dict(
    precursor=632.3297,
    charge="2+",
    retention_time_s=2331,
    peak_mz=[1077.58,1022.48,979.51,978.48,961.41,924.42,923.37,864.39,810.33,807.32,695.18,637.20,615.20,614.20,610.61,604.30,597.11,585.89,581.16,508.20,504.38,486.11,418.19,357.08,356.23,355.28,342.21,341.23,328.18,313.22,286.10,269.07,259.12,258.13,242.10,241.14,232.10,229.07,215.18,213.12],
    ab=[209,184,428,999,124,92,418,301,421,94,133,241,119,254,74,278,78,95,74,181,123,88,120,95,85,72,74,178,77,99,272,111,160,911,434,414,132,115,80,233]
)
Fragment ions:
978.48 → y(9)+
258.13 → a(2)+
979.51 → y(9)+ iso1
864.39 → y(8)+
286.10 → b(2)+
637.20 → y(5)+
1077.58 → y(10)+
508.20 → y(4)+
232.10 → y(2)+
961.41 → y(9)-NH3+
269.07 → b(2)-NH3+
807.32 → y(7)+
215.18 → y(2)-NH3+
328.18 → y(3)-NH3+
First choice: WVNGGIEYIGR
Certainty: firm
Mass error: +3.2 ppm; Cleavages seen: 7 of 10; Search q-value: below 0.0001; Species: Bacillus subtilis; Order taken from the database: G5-I6, Y8-I9, G10-R11

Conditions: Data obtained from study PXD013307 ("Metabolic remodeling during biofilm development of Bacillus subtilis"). Species of origin: Bacillus subtilis subsp. subtilis NCIB 3610 = ATCC 6051 = DSM 10. Recorded for this sample: strain: NCIB 3610; material: pellicle biofilm cells; time: 28 h. Digestion of the proteins employed trypsin. Tandem mass spectra were obtained by HCD. Low-resolution MS/MS; allow 0.5 m/z on fragment masses.